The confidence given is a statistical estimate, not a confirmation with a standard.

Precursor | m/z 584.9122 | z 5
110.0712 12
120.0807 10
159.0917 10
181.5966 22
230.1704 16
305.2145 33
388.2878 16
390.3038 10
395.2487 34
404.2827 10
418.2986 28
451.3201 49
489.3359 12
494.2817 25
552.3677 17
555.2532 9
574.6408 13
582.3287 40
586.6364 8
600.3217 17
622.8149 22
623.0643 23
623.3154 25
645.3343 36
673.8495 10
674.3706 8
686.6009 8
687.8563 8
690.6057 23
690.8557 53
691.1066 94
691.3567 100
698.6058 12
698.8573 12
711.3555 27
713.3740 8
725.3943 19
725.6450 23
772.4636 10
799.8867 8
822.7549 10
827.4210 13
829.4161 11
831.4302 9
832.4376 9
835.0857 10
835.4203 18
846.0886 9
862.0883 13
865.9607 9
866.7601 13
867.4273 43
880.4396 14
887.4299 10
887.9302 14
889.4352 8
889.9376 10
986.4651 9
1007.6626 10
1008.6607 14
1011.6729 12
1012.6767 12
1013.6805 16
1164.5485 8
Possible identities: no reliable match

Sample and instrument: The sample comes from Mus musculus. Experimental condition: material: liver; mixed channels: liver from 8 mouse strains (129S1/SvImJ, A/J, C57BL/6J, CAST/EiJ, NOD/ShiLtJ, NZO/HlLtJ, PWK/PhJ, WSB/EiJ). For digestion, trypsin was used. Spectra from Orbitrap Eclipse, fragmentation method HCD.